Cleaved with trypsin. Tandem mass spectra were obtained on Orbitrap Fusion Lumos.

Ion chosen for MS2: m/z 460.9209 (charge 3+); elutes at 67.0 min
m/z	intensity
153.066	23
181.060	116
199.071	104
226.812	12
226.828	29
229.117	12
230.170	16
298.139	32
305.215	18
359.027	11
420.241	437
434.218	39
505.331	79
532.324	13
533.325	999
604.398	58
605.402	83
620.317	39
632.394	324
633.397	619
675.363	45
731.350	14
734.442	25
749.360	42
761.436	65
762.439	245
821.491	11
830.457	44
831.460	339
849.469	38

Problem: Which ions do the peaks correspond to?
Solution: b2 (533.325) | b1 (420.241) | b3 (632.394) | a2 (505.331) | b4 (761.436) | a3 (604.398) | b5-H2O (830.457) | y6 (749.360) | y5 (620.317) | y3 (434.218) | intact tag (305.215) | y6-H2O (731.350) | int VE (229.117)

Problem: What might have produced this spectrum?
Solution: [TMTpro]-DLVESVMQR (0.99)

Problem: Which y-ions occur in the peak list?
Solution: y3, y5 and y6.

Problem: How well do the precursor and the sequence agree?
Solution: The calculated m/z is 460.9207, so the error is +0.4 ppm.

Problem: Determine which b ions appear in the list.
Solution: b1, b2, b3 and b4.